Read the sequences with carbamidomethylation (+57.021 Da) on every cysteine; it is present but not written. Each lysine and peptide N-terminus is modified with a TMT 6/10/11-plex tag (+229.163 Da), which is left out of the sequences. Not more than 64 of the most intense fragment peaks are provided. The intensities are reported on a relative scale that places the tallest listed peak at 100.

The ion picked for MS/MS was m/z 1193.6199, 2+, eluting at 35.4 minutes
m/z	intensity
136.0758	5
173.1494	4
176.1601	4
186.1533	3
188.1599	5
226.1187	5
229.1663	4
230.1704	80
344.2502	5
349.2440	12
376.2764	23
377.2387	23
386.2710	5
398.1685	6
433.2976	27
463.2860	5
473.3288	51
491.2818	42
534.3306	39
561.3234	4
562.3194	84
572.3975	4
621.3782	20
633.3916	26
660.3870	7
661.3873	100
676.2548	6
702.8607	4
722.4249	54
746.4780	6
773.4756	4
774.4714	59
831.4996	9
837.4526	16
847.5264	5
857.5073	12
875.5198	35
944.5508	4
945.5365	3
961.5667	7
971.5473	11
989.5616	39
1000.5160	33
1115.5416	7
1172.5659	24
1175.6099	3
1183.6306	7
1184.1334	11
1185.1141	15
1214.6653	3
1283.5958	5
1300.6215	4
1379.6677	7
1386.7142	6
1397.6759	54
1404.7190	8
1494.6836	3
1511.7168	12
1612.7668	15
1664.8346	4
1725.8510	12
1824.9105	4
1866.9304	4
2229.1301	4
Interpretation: FNAVLTNPQGDYDTSTGK (firm)
Mods: only the fixed ones
Elemental formula: C99[13C]8H166N24[15N]2O35
Monoisotopic mass: 2385.2218 Da
Error: +1.4 ppm
Explained intensity: 82%
Bonds covered: 16 of 17
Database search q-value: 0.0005
Protein match: Complement C1q subcomponent subunit C (C1QC, P02747)
Residues: 140-157
Observed mass: 2385.225 Da
Ions assigned:
661.3873  b4+
562.3194  b3+
230.1704  tag ion
774.4714  b5+
1397.6759  y11+
722.4249  y5+
491.2818  b2+
989.5616  b7+
875.5198  b6+
1000.5160  y7+
433.2976  y2+
633.3916  a4+
1172.5659  y9+
376.2764  y1+
377.2387  b1+
621.3782  y4+
837.4526  y6+
1612.7668  y13+
1185.1141  precursor-NH3++
349.2440  a1+
1725.8510  y14+
1511.7168  y12+
857.5073  b6-H2O+
971.5473  b7-H2O+
961.5667  a7+
1379.6677  y11-H2O+
1115.5416  y8+
1386.7142  b11+
398.1685  internal-PQGD
676.2548  internal-PQGDYD
746.4780  a5+
226.1187  internal-PQ
463.2860  a2+
847.5264  a6+
136.0758  immonium Y
1283.5958  y10-NH3+
1300.6215  y10+
1824.9105  y15+
1494.6836  y12-NH3+
1214.6653  b9+

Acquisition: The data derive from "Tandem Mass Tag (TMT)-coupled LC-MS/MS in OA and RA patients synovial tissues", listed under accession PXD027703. The specimen is from Homo sapiens. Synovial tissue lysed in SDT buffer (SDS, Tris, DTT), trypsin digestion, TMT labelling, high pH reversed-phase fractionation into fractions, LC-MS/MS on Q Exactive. Sample conditions: run type: fraction series; material: synovial tissue; mixed groups: rheumatoid arthritis pools and osteoarthritis pools; extract: high pH reversed-phase peptide fraction. For digestion, trypsin was used. Tandem mass spectra were obtained on Q Exactive by means of HCD fragmentation.